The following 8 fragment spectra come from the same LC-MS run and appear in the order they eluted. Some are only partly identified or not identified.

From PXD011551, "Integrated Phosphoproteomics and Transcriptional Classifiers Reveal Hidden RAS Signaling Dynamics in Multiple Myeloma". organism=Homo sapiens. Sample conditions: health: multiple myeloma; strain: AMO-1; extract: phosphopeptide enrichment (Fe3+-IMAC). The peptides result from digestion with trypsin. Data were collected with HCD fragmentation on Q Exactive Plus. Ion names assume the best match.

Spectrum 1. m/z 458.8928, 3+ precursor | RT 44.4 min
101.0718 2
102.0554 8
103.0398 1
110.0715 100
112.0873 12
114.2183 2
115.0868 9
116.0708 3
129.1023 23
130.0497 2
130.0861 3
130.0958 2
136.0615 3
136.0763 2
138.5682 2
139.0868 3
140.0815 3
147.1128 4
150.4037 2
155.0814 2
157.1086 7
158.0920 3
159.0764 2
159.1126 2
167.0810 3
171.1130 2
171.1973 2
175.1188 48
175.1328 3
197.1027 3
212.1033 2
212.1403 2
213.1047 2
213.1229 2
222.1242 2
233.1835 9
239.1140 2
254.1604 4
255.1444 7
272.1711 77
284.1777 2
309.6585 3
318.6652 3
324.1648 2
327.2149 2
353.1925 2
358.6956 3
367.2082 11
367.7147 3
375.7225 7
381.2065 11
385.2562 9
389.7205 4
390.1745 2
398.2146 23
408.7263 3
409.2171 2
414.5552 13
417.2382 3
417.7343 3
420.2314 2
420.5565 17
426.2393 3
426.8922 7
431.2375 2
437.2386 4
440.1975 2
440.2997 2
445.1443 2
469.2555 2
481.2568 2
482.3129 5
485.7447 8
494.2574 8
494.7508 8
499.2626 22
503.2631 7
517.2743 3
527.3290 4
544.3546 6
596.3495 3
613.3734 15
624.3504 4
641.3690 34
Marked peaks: 175.12 is y1 +R, 272.17 is y2 +P, 327.21 is b3 +RGL, 440.30 is b4 +L, 527.33 is b5 +S, 641.37 is b6 +N, 389.72 is b7(2+) +H, 157.11 is y1-H2O, 158.09 is y1-NH3, 254.16 is y2-H2O, 255.14 is y2-NH3, 398.21 is y4-H3PO4, 499.26 is y5-H3PO4, 318.67 is y6-H3PO4(2+), 197.10 is b2-NH3, 212.14 is b4-NH3(2+), 624.35 is b6-NH3, 381.21 is b7-NH3(2+), 431.24 is b8-H2O(2+), 503.26 is b10-H3PO4(2+), 613.37 is a6, 426.24 is p-H3PO4(3+), 159.08 is int. TG, 171.11 is int. GL, 239.11 is int. HT, 110.07 is imm(H), 112.09 is imm(R-NH3)
Leading candidate: RGLLSNHTGS(+79.97)PR - 0.95
Modified residues: phosphorylation on S10
Theoretical neutral mass: 1373.6565 Da
Matched intensity: 62%
Neutral mass: 1373.657 Da

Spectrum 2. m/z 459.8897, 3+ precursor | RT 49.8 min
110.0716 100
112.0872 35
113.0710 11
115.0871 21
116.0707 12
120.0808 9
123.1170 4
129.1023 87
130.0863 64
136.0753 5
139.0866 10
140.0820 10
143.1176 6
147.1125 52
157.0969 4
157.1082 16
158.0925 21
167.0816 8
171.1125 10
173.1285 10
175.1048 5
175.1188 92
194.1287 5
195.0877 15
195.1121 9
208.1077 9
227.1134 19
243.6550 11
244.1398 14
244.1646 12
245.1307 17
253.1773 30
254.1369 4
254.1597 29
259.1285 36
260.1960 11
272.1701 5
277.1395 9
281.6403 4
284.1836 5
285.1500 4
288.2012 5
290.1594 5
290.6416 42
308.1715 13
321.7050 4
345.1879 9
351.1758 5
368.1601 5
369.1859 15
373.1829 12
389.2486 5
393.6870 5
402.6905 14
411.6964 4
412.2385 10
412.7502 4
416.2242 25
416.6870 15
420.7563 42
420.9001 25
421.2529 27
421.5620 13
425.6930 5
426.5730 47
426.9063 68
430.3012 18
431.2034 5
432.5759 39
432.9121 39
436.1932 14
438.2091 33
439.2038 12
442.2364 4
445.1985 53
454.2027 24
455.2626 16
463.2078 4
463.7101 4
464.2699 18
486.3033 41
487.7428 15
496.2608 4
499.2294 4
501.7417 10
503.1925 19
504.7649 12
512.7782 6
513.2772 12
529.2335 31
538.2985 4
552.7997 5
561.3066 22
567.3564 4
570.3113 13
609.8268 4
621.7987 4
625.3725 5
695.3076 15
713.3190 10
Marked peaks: 147.11 is y1 +K, 260.20 is y2 +L, 430.30 is y4 +GL, 567.36 is y5 +H, 284.18 is y5(2+), 244.14 is b2 +SR, 373.18 is b3 +E, 503.19 is b9(2+), 129.10 is y1-H2O, 130.09 is y1-NH3, 227.11 is b2-NH3, 529.23 is b5-H3PO4, 713.32 is b7-H3PO4, 425.69 is b8-H3PO4(2+), 454.20 is b9-H3PO4(2+), 345.19 is a3, 308.17 is int. HGL, 421.25 is int. HGLL, 110.07 is imm(H), 112.09 is imm(R-NH3)
Leading candidate: SRESS(+79.97)PSHGLLK - 0.55 / SRES(+79.97)SPSHGLLK - 0.30 / SRESSPS(+79.97)HGLLK - 0.15
Neutral mass: 1376.647 Da

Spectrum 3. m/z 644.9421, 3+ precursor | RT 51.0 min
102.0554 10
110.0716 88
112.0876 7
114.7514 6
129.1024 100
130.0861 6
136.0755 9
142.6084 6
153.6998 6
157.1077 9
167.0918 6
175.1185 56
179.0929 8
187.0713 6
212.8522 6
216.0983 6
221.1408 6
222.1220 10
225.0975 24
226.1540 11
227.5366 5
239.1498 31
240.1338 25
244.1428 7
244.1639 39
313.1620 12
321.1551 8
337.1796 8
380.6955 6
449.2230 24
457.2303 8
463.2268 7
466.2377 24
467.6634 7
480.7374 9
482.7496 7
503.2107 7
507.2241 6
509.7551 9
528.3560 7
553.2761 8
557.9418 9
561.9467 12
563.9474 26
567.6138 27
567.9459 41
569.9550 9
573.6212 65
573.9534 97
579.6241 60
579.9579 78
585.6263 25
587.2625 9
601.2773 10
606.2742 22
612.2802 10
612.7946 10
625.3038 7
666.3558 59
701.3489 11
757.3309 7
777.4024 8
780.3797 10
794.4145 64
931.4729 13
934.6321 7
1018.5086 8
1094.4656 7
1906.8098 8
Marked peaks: 175.12 is y1 +R, 666.36 is y5, 794.41 is y6 +Q, 931.47 is y7 +H, 466.24 is y7(2+), 1018.51 is y8 +S, 509.76 is y8(2+), 244.14 is b2 +RS, 157.11 is y1-H2O, 321.16 is y2-NH3, 457.23 is y7-H2O(2+), 612.79 is y10-H3PO4(2+), 313.16 is b3-H2O, 612.28 is p-H3PO4(3+), 110.07 is imm(H), 112.09 is imm(R-NH3), 136.08 is imm(Y)
Leading candidate: RSSLS(+79.97)S(+79.97)HSHQSQIYR - 0.40 / RSS(+79.97)LSS(+79.97)HSHQSQIYR - 0.40 / RS(+79.97)SLSS(+79.97)HSHQSQIYR - 0.10 / RSS(+79.97)LS(+79.97)SHSHQSQIYR - 0.05
Neutral mass: 1931.804 Da

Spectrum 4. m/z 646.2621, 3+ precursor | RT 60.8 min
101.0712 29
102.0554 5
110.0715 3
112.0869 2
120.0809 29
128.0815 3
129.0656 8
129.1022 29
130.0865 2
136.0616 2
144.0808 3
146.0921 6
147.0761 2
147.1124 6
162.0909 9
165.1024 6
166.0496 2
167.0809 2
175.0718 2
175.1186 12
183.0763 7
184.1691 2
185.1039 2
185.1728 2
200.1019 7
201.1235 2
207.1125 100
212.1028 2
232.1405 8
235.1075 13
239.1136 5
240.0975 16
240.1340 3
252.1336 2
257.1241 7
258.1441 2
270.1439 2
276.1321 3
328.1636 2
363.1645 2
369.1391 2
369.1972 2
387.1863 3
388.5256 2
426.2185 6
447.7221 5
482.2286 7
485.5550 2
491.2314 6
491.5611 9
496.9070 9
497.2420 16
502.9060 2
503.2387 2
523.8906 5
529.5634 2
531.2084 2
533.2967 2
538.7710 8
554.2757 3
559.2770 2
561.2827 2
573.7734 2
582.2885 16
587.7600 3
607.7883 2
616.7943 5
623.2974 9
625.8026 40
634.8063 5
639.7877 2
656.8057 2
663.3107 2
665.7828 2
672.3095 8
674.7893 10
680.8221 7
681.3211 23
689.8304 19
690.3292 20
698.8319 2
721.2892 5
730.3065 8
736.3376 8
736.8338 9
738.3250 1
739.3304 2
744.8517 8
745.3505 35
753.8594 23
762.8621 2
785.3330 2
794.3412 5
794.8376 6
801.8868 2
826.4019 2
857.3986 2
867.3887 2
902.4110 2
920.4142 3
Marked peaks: 175.12 is y1 +R, 232.14 is y2 +G, 369.20 is y3 +H, 185.10 is y3(2+), 426.22 is y4 +G, 554.28 is y5 +Q, 721.29 is y6 +S(+79.97), 235.11 is b2 +SF, 363.16 is b3 +Q, 491.23 is b4 +Q, 623.30 is y6-H3PO4, 738.33 is y7-H3PO4, 447.72 is y8-H3PO4(2+), 531.21 is y9-H3PO4(2+), 587.76 is y10-H3PO4(2+), 674.79 is y12-H3PO4(2+), 207.11 is a2, 101.07 is imm(Q), 110.07 is imm(H), 112.09 is imm(R-NH3), 120.08 is imm(F)
Leading candidate: SFQQSSLS(+79.97)RDS(+79.97)QGHGR - 0.85 / SFQQS(+79.97)SLSRDS(+79.97)QGHGR - 0.10
Modified residues: phosphorylation on S8 and phosphorylation on S11
Theoretical neutral mass: 1935.7626 Da
Matched intensity: 33%
Neutral mass: 1935.764 Da

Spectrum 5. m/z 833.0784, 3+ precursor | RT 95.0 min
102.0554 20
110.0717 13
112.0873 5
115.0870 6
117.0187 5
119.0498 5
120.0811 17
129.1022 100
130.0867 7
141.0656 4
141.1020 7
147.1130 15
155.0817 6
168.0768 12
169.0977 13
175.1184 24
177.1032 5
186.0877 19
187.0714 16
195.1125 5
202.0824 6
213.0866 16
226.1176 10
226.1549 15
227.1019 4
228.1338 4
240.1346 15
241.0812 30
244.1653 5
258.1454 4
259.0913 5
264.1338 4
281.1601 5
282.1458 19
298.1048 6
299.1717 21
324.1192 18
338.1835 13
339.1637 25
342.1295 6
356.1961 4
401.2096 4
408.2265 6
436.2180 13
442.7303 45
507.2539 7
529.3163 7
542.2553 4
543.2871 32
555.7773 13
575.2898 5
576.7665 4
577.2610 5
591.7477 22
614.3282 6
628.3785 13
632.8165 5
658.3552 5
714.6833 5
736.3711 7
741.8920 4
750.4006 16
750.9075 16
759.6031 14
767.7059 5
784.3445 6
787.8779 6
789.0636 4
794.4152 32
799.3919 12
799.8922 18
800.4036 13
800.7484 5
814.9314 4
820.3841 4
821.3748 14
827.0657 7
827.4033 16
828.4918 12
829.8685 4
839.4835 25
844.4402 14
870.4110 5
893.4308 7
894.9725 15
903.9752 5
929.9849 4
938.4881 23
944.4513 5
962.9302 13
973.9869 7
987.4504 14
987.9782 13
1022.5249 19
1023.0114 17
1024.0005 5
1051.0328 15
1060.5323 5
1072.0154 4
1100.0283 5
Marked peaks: 175.12 is y1 +R, 543.29 is y5, 614.33 is y6 +A, 839.48 is y8 +PK, 799.39 is y15(2+), 893.43 is y17(2+) +TS, 1023.01 is y20(2+) +AST, 1100.03 is y22(2+) +GP, 186.09 is b2 +QG, 299.17 is b3 +L, 356.20 is b4 +G, 829.87 is b17(2+), 658.36 is y13-H3PO4(2+), 750.40 is y15-H3PO4(2+), 844.44 is y17-H3PO4(2+), 894.97 is y18-H3PO4(2+), 938.49 is y19-H3PO4(2+), 973.99 is y20-H3PO4(2+), 1022.52 is y21-H3PO4(2+), 1051.03 is y22-H3PO4(2+), 168.08 is b2-H2O, 281.16 is b3-H2O, 282.15 is b3-NH3, 338.18 is b4-H2O, 339.16 is b4-NH3, 436.22 is b5-NH3, 507.25 is b6-NH3, 821.37 is b17-NH3(2+), 800.40 is p-H3PO4(3+), 827.07 is p-H2O(3+), 827.40 is p-NH3(3+), 226.12 is int. GPA, 228.13 is int. GLG, 112.09 is imm(R-NH3), 750.91 is y15-H3PO4(2+) isotope, 799.89 is y15(2+) isotope
Leading candidate: QGLGPASTTSPSPGPRS(+79.97)PKAPPSSR - 0.80 / QGLGPASTTSPS(+79.97)PGPRSPKAPPSSR - 0.15
Neutral mass: 2496.213 Da

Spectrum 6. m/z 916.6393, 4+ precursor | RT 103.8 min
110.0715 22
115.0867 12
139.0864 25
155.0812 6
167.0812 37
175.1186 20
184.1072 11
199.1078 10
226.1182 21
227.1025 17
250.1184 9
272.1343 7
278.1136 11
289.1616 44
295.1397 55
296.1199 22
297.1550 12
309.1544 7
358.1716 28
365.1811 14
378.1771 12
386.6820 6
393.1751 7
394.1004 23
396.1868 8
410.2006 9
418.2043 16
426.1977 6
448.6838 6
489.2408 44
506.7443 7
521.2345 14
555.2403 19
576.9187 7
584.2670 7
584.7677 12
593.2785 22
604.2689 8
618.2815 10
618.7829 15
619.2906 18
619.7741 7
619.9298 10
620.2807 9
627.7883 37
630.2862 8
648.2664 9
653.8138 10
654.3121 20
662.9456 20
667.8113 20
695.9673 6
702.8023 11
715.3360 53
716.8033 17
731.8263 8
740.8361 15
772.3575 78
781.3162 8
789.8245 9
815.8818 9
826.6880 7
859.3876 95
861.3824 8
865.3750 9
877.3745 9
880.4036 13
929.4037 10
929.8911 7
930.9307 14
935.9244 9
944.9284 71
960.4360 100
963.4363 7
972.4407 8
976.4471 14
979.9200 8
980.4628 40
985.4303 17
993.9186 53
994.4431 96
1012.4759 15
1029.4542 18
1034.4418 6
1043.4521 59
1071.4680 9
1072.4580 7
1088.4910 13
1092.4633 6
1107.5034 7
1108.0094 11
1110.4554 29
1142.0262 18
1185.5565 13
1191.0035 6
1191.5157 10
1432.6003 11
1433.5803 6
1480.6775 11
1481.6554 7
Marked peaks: 175.12 is y1 +R, 289.16 is y2 +N, 418.20 is y3 +E, 489.24 is y4 +A, 618.28 is y5 +E, 715.34 is y6 +P, 358.17 is y6(2+), 772.36 is y7 +G, 386.68 is y7(2+), 859.39 is y8 +S, 960.44 is y9 +T, 1088.49 is y10 +Q, 1185.56 is y11 +P, 593.28 is y11(2+), 789.82 is y14(2+) +PES(+79.97), 448.68 is b7(2+), 1110.46 is b9 +VD, 648.27 is b11(2+) +GQ, 1432.60 is b12 +H, 716.80 is b12(2+), 576.92 is b15(3+) +PAQ, 929.40 is b16(2+) +E, 619.93 is b16(3+), 993.92 is b17(2+) +E, 662.95 is b17(3+), 1043.45 is b18(2+) +V, 695.97 is b18(3+), 272.13 is y2-NH3, 1071.47 is y10-NH3, 584.27 is y11-H2O(2+), 584.77 is y11-NH3(2+), 627.79 is y12-H3PO4(2+), 740.84 is y14-H3PO4(2+), 781.32 is y14-NH3(2+), 1012.48 is b9-H3PO4, 506.74 is b9-H3PO4(2+), 667.81 is b12-H3PO4(2+), 815.88 is b15-H3PO4(2+), 880.40 is b16-H3PO4(2+), 944.93 is b17-H3PO4(2+), 1034.44 is b18-H2O(2+), 1107.50 is b20-H3PO4(2+), 1191.00 is b21-H3PO4(2+), 155.08 is int. GP, 199.11 is int. PE-CO, 226.12 is int. PQ, 227.10 is int. PE, 297.16 is int. PAQ, 394.10 is int. PES(+79.97), 426.20 is int. PAQE, 555.24 is int. PAQEE, 654.31 is int. PAQEEV, 110.07 is imm(H), 1108.01 is b20-H3PO4(2+) isotope, 1191.52 is b21-H3PO4(2+) isotope
Leading candidate: ARRSS(+79.97)EEVDGQHPAQEEVPES(+79.97)PQTSGPEAENR - 0.55 / ARRS(+79.97)SEEVDGQHPAQEEVPES(+79.97)PQTSGPEAENR - 0.45
Neutral mass: 3662.528 Da

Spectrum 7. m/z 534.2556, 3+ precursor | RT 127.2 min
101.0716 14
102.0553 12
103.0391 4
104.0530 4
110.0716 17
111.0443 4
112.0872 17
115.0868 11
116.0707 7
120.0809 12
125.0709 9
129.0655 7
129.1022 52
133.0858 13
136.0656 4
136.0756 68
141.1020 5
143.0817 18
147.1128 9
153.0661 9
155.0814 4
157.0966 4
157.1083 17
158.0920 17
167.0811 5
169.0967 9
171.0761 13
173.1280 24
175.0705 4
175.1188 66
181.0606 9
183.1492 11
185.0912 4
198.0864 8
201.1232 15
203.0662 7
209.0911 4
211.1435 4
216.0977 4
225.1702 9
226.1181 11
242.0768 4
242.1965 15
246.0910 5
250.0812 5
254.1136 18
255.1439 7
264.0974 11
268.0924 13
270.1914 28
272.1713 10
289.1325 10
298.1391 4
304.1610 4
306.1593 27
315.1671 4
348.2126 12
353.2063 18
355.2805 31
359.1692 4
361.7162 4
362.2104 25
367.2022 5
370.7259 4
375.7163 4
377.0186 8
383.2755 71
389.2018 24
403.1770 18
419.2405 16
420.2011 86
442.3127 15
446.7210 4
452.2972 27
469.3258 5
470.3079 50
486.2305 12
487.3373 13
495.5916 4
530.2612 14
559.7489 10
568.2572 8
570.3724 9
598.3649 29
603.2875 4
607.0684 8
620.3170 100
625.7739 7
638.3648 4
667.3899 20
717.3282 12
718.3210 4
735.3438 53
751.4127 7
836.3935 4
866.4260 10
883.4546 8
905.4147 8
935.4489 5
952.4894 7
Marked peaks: 175.12 is y1 +R, 306.16 is y2 +M, 420.20 is y3 +N, 620.32 is y5 +SL, 735.34 is y6 +D, 836.39 is y7 +T, 270.19 is b2 +RI, 383.28 is b3 +L, 470.31 is b4 +S, 598.36 is b5 +Q, 157.11 is y1-H2O, 158.09 is y1-NH3, 289.13 is y2-NH3, 403.18 is y3-NH3, 603.29 is y5-NH3, 717.33 is y6-H2O, 718.32 is y6-NH3, 359.17 is y6-H2O(2+), 905.41 is y8-H3PO4, 452.30 is b4-H2O, 667.39 is b6-H3PO4, 883.45 is b8-H3PO4, 242.20 is a2, 355.28 is a3, 442.31 is a4, 570.37 is a5, 173.13 is int. LS-CO, 175.07 is int. DS-CO, 198.09 is int. SQ-H2O, 201.12 is int. LS, 203.07 is int. DS, 216.10 is int. SQ, 246.09 is int. NM, 315.17 is int. SLN, 101.07 is imm(Q), 104.05 is imm(M), 112.09 is imm(R-NH3)
Leading candidate: RILSQS(+79.97)TDSLNMR - 0.98
Modified residues: phosphorylation on S6
Theoretical neutral mass: 1599.7440 Da
Matched intensity: 56%
Neutral mass: 1599.745 Da

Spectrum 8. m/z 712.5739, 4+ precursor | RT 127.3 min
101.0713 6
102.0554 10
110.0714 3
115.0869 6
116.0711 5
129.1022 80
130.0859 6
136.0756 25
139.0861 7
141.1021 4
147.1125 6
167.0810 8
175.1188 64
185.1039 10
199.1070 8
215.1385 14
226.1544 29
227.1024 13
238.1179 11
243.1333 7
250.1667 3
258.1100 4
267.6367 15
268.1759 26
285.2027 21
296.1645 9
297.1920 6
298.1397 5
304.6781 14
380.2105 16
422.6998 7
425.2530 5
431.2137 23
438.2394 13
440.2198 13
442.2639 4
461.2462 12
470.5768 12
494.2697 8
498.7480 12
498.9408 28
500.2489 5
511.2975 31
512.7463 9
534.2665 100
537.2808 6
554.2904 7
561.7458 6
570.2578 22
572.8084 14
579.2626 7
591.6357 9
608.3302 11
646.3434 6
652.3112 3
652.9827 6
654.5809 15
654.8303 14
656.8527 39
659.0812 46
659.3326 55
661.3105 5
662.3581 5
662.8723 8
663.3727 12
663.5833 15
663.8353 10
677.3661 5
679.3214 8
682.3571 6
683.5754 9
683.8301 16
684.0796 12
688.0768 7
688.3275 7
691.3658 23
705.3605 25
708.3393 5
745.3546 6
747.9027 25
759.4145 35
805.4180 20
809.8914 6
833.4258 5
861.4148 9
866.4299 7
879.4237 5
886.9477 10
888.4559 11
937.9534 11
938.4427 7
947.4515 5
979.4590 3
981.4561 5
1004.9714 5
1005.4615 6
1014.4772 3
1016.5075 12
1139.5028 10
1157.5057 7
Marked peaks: 175.12 is y1 +R, 534.27 is y4 +PFD, 267.64 is y4(2+), 662.36 is y5 +K, 759.41 is y6 +P, 380.21 is y6(2+), 888.46 is y7 +E, 1016.51 is y8 +Q, 572.81 is y9(2+) +K, 608.33 is y10(2+) +A, 656.85 is y11(2+) +P, 438.24 is y11(3+), 285.20 is b2 +KR, 511.30 is b4 +PE, 304.68 is b5(2+) +P, 1157.51 is b19(2+), 500.25 is y8-NH3(2+), 691.37 is y12-H3PO4(2+), 747.90 is y13-H3PO4(2+), 805.42 is y14-H3PO4(2+), 886.95 is y15-H3PO4(2+), 268.18 is b2-NH3, 494.27 is b4-NH3, 296.16 is b5-NH3(2+), 677.37 is b6-H3PO4, 879.42 is b8-H3PO4, 440.22 is b8-H3PO4(2+), 579.26 is b10-H3PO4(2+), 688.08 is p-H3PO4(4+), 199.11 is int. PE-CO, 226.15 is int. PK, 227.10 is int. PE, 258.11 is int. QE, 297.19 is int. PAK, 425.25 is int. PAKQ, 554.29 is int. PAKQE, 101.07 is imm(Q), 102.06 is imm(E), 136.08 is imm(Y), 688.33 is p-H3PO4(4+) isotope
Leading candidate: KRPEPS(+79.97)SDYDLS(+79.97)PAKQEPKPFDR - 0.55 / KRPEPSS(+79.97)DYDLS(+79.97)PAKQEPKPFDR - 0.40
Neutral mass: 2846.266 Da